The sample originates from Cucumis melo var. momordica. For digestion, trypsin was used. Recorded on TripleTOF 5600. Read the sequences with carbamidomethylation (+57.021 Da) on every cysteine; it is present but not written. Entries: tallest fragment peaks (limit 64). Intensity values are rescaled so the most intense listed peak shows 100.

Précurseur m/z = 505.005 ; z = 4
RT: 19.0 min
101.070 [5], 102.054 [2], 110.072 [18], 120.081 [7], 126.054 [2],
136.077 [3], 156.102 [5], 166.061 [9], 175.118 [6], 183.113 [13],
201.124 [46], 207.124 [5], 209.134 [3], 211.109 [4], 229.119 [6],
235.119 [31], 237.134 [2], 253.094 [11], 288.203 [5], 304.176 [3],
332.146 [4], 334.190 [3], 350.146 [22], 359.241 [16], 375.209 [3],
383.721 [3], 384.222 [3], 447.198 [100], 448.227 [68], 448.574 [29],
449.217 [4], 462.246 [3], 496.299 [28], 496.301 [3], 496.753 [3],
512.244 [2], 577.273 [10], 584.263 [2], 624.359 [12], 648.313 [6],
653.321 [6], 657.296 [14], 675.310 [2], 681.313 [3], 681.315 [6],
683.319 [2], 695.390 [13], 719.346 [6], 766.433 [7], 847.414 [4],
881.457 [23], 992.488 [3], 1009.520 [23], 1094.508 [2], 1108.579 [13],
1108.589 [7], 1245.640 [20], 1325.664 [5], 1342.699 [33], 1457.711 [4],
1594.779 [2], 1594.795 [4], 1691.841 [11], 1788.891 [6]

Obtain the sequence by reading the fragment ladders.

Precursor m/z = 505.005, charge = 4+, neutral mass = 2015.991 Da.

Start at 19.018 (water plus a proton) and follow the y series from the C-terminus:
y1 175.118: +156.100 = R
y2 288.203: +113.085 = L/I
y3 359.241: +71.038 = A
y4 496.299: +137.058 = H
y5 624.359: +128.060 = Q
y6 695.390: +71.031 = A
y7 766.433: +71.043 = A
y8 881.457: +115.024 = D
y9 1009.520: +128.063 = Q
y10 1108.589: +99.069 = V
y11 1245.640: +137.051 = H
y12 1342.699: +97.059 = P
y13 1457.711: +115.012 = D
y14 1594.779: +137.068 = H
y15 1691.841: +97.062 = P
y16 1788.891: +97.050 = P
Gap from the last y ion to MH+: 228.11 = a gap, perhaps D + L/I, or E + V, or M + P

With a proton (1.007) as the starting point, the b ladder from the N-terminus reads:
b2 229.119: +228.112 = a gap, perhaps D + L/I, or E + V, or M + P
b? 675.310: +446.191 = an open gap

That gives {228.112}PPHDPHVQDAAQHALR; these steps do not settle the rest. L is written for L/I.

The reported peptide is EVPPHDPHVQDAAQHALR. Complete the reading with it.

228.112 = EV (calculated 228.111)
Peptide mass: 2015.993 Da (calculated).

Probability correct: 0.99
Matched peaks: 175.12 (y_1) | 288.20 (y_2) | 359.24 (y_3) | 496.30 (y_4) | 624.36 (y_5) | 695.39 (y_6) | 766.43 (y_7) | 383.72 (y_7++) | 881.46 (y_8) | 1009.52 (y_9) | 1108.59 (y_10) | 1245.64 (y_11) | 1342.70 (y_12) | 1457.71 (y_13) | 1594.78 (y_14) | 1691.84 (y_15) | 1788.89 (y_16) | 229.12 (b_2) | 675.31 (b_6) | 577.27 (b_16+++) | 375.21 (y_7-NH3++) | 992.49 (y_9-NH3) | 496.75 (y_9-NH3++) | 1325.66 (y_12-NH3) | 211.11 (b_2-H2O) | 657.30 (b_6-H2O) | 102.05 (a_1) | 201.12 (a_2) | 207.12 (internal-PH-CO) | 235.12 (internal-PH) | 237.13 (internal-HV) | 253.09 (internal-HD) | 334.19 (internal-PHV) | 350.15 (internal-PHD) | 447.20 (internal-PPHD) | 449.22 (internal-DPHV) | 462.25 (internal-PHVQ) | 648.31 (internal-PHVQDA) | 681.31 (internal-PPHDPH) | 101.07 (imm Q) | 110.07 (imm H)